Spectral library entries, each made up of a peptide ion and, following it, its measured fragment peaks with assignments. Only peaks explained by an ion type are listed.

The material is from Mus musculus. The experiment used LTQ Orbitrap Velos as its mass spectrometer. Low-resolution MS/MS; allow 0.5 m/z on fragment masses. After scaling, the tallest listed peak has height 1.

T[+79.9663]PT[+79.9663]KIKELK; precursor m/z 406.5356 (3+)
536.52|0.98 "b8 2+"
518.33|0.33 "y4 iso1"
517.28|0.75 "y4"
400.70|0.45 "precursor-H2O 3+"
390.10|0.19 "y3 iso1"
389.18|1.00 "y3"
351.06|0.73 "b5 2+"
259.20|0.22 "y4 2+"
147.05|0.22 "y1"
129.07|0.26 "y1-H2O"
Reliability: 98%

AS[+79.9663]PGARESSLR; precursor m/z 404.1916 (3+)
487.20|0.10 "y9 2+"
463.31|0.04 "y4 iso1"
462.23|0.23 "y4"
413.32|0.05 "b9-H3PO4 2+"
398.29|1.00 "precursor-H2O 3+"
375.22|0.19 "y3"
288.06|0.12 "y2"
175.12|0.09 "y1"
Reliability: 99%